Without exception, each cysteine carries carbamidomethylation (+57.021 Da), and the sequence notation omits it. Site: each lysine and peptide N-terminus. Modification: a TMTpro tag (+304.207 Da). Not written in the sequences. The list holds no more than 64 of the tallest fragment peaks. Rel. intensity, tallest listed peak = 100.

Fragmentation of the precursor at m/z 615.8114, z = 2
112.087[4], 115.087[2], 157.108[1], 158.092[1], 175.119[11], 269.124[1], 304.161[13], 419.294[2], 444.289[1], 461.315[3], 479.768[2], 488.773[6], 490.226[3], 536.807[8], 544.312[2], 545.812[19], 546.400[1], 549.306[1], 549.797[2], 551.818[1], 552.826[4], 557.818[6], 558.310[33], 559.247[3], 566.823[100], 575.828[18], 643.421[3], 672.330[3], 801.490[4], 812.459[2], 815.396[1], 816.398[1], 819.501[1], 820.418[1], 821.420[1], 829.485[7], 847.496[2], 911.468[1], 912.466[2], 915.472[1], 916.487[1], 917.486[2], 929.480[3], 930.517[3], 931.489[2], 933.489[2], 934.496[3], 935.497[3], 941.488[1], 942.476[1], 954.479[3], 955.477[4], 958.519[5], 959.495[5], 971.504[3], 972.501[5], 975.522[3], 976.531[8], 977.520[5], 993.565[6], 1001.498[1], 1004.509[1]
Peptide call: RLS[+79.9663]GEER
Probability correct: 99%
PTMs: phosphorylation on S3
Precursor mass error: -0.6 ppm
Intensity explained: 46%
Backbone bonds with an ion: 4 of 6
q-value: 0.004
Source protein: M-phase phosphoprotein 8 (MPHOSPH8, Q99549)
Residues: 390-396
Neutral mass: 1229.608 Da
Peak labels: Imm-R-NH3 (112.09), y1-H2O (157.11), y1-NH3 (158.09), y1 (175.12), y2 (304.16), b1 (461.32), b6-H3PO4++ (479.77), y4 (490.23), a2 (546.40), y5-H3PO4 (559.25), p-H3PO4++ (566.82), b3-H3PO4 (643.42), y6-H3PO4 (672.33), b5-H3PO4 (829.49), b6-H3PO4 (958.52)

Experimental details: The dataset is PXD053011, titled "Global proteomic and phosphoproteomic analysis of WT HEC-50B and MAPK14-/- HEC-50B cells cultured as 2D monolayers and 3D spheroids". The biological source of the sample is Homo sapiens. Conditions of this sample: strain: HEC-50B; material: cells; time: 12 days culture; extract: phosphopeptides (Fe-NTA enrichment); mixed conditions: wild type and MAPK14 knockout, 2D monolayer and 3D spheroid; fraction: 4. The proteins were cleaved with trypsin. The instrument in this experiment was Orbitrap Exploris 480; ions were fragmented by HCD.